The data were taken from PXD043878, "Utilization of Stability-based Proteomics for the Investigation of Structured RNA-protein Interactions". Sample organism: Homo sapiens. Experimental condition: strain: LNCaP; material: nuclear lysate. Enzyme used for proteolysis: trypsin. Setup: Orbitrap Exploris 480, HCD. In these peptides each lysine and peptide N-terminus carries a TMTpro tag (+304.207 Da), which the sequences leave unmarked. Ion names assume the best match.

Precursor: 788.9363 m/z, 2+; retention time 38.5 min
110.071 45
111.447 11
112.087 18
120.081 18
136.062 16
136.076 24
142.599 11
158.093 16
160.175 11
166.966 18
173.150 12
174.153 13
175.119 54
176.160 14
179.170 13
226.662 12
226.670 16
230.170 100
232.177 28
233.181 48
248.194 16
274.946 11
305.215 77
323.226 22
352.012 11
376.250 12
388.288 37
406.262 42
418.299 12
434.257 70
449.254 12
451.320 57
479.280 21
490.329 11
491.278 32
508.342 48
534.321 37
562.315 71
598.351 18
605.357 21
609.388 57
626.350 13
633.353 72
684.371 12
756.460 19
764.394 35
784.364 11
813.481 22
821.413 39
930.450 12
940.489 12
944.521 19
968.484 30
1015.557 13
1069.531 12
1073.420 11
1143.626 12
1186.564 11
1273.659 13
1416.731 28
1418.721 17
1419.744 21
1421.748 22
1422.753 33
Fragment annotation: 451.32 (y1); 508.34 (y2); 609.39 (y3); 756.46 (y4); 813.48 (y5); 944.52 (y6); 1015.56 (y7); 1143.63 (y9); 434.26 (b1); 491.28 (b2); 562.32 (b3); 633.35 (b4); 764.39 (b5); 821.41 (b6); 968.48 (b7); 1069.53 (b8); 490.33 (y2-18); 406.26 (a1); 534.32 (a3); 605.36 (a4); 940.49 (a7); 120.08 (immonium F); 305.22 (cleaved tag)
Suggested sequence: EGAAMGFTGK
Estimated confidence: 99%
Molecular formula: C57[13C]14H115N13[15N]4O20S; Monoisotopic mass: 1575.8576 Da; Share of listed intensity explained: 49%; Backbone bonds with an ion: 9 of 9; From protein: Citramalyl-CoA lyase, mitochondrial (CLYBL, Q8N0X4); Position in protein: 260-269; Protein's organism: Homo sapiens; Precursor neutral mass: 1575.858 Da; Order taken from the database: none